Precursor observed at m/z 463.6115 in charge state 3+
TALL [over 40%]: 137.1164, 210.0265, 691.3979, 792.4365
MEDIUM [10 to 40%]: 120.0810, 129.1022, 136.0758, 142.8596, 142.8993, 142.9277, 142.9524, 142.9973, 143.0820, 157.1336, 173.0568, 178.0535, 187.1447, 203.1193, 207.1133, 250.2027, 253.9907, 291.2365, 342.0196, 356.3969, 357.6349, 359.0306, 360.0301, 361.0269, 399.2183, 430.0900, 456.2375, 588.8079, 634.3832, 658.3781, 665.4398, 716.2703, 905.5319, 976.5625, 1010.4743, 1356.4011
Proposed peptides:
1. LK[+8.0142]YALTGDEVK[+8.0142]K[+8.0142]	99%
PTMs: a heavy SILAC label on K2, a heavy SILAC label on K11 and a heavy SILAC label on K12; Formula: C44[13C]18H105N9[15N]6O19; Theoretical neutral mass: 1387.8137 Da; Mass error: -0.7 ppm; Share of listed intensity explained: 37%; Bond coverage: 7 of 11; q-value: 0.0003; Residues whose order the peaks leave open: L1-K2, D8-V10
Fragment matches: 137.1164 = y1-H2O; 792.4365 = y7; 691.3979 = y6; 136.0758 = immonium Y; 905.5319 = y8; 187.1447 = y3-NH3++; 291.2365 = y2; 634.3832 = y5; 976.5625 = y9; 250.2027 = b2

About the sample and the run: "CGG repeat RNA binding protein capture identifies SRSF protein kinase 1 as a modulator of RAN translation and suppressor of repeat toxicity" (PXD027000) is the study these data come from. Sample species: Homo sapiens. The sample: strain: HEK293T; material: cells; extract: FLAG pull-down of PP7-tagged RNA. The digest was prepared with trypsin. These are HCD spectra acquired on Orbitrap Fusion.